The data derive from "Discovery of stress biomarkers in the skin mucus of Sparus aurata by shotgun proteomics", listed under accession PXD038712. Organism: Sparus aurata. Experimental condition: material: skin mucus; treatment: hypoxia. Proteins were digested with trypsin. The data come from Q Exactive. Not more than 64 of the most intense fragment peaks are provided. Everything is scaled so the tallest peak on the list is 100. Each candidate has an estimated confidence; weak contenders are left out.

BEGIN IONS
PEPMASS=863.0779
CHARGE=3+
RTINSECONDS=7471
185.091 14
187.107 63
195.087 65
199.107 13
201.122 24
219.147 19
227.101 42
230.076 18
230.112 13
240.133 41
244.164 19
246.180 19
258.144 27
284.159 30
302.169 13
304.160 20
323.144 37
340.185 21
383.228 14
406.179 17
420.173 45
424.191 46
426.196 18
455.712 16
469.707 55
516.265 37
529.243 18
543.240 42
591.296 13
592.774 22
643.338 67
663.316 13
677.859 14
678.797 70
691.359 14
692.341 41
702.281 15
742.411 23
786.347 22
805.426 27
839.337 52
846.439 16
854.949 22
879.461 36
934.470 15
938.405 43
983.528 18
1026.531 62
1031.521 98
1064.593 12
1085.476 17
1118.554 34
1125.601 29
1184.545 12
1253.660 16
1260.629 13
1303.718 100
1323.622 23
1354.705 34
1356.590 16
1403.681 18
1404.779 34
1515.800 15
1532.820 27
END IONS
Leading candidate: DTSNHFHVFVGDLSPEITTEDVK
Est. probability: 0.99
PTMs: none; Elemental formula: C114H171N29O40; Calculated monoisotopic mass: 2586.2238 Da; Mass error: -4.6 ppm; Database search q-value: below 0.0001; Observed mass: 2586.212 Da; Order not fixed by the main ion series: D1-F6, G11-D12, T19-D21, V22-K23
Fragment assignments:
mz,ion
246.180,y2
340.185,internal-PEI
420.173,b7++
469.707,b8++
516.265,y9++
543.240,b9++
591.296,y5
592.774,b10++
678.797,b12++
692.341,y6
702.281,b6
805.426,y7
839.337,b7
934.470,y8
938.405,b8
1031.521,y9
1085.476,b9
1118.554,y10
1184.545,b10
1356.590,b12
1403.681,y13